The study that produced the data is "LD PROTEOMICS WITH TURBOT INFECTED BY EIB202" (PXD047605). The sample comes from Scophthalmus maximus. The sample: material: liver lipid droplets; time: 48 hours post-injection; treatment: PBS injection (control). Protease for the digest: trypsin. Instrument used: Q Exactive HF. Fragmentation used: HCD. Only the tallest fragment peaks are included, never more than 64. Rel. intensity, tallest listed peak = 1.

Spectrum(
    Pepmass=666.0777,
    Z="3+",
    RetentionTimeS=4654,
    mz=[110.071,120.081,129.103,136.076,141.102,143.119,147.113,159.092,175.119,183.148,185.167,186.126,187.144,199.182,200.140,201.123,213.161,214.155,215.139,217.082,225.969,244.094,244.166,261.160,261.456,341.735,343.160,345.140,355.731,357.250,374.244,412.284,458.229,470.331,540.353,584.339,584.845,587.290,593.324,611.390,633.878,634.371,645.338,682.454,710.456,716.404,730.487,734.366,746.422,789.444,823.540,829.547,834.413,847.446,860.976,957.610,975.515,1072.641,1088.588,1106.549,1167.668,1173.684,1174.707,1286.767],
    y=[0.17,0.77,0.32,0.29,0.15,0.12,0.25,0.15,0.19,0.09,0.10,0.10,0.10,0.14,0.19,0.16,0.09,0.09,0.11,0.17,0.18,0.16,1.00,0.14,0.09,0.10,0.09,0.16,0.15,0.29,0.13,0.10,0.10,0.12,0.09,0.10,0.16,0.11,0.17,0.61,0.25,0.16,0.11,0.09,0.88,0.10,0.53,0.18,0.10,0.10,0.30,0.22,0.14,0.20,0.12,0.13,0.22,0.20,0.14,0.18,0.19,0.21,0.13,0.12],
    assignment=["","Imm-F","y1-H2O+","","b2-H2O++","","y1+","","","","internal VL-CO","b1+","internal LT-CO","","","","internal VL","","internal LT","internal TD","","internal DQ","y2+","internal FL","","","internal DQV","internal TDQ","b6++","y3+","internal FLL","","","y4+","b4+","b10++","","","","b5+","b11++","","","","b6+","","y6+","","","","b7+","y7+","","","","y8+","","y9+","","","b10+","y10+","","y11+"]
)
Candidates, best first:
1) [+57.0215]-KIIQAVLTDQVFLLLPK [0.75]
2) K[+57.0215]IIQAVLTDQVFLLLPK [0.10]
Neutral mass: 1995.211 Da